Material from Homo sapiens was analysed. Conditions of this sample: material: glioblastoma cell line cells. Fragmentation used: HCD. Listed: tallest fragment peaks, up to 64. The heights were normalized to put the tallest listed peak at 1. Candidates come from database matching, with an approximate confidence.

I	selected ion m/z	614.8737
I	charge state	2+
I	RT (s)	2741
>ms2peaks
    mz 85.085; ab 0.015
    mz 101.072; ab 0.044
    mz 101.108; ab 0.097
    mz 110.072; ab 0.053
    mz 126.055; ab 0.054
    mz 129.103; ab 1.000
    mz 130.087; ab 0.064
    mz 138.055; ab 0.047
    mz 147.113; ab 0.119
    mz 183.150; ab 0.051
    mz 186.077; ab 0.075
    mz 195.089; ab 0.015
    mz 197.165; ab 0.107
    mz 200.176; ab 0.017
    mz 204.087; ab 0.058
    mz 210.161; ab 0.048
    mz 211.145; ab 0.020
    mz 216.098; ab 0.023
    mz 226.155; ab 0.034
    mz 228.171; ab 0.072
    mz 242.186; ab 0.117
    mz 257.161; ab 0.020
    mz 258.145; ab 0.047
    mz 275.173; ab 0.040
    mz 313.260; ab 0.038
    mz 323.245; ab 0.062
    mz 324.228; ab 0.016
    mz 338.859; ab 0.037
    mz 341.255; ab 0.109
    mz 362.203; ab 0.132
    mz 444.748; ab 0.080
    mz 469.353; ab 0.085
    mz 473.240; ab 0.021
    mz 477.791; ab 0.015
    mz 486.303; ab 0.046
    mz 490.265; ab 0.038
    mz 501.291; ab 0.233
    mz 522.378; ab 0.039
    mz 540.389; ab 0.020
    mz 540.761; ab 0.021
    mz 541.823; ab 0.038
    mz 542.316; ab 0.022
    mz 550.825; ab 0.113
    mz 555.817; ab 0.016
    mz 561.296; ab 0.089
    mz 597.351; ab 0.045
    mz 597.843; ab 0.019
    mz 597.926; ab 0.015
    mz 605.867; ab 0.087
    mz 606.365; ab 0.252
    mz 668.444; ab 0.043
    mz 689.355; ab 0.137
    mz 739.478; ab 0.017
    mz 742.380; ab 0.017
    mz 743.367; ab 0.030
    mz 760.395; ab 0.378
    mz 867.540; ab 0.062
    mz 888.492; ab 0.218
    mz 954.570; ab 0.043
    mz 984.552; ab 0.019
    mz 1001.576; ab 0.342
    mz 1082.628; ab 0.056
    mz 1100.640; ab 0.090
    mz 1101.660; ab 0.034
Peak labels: y1-H2O = 129.10, y7 = 760.40, y9 = 1001.58, parent-NH3^2 = 606.37, y9^2 = 501.29, y8 = 888.49, y6 = 689.36, y3 = 362.20, y1 = 147.11, internal LK = 242.19, y10^2 = 550.83, b3 = 341.26, a1 = 101.11, y10 = 1100.64, y5 = 561.30, parent-H2O^2 = 605.87, b4 = 469.35, y8^2 = 444.75, b2 = 228.17, y1-NH3 = 130.09, b3-H2O = 323.25, b8 = 867.54, b10 = 1082.63, b2-H2O = 210.16, y2-NH3 = 258.15, imm Q = 101.07, b6 = 668.44, b9 = 954.57, y2 = 275.17, b5-H2O = 522.38, y4 = 490.27, b10^2 = 541.82, a3 = 313.26, y7-NH3 = 743.37, internal QS = 216.10, y10-NH3^2 = 542.32, y4-NH3 = 473.24, y2-H2O = 257.16, b5 = 540.39, b2-NH3 = 211.15, y9-NH3 = 984.55, a2 = 200.18, b7 = 739.48, y7-H2O = 742.38, b3-NH3 = 324.23, b9^2 = 477.79
First choice: KVLKAQAQSQK - 99%
Calculated mass: 1227.7299 Da; Intensity explained: 86%; Cleavages seen: 10 of 10; Source protein: Large ribosomal subunit protein eL34 (RPL34, P49207); Location: 105-115; Species: Homo sapiens; Neutral mass: 1227.733 Da; Order taken from the database: none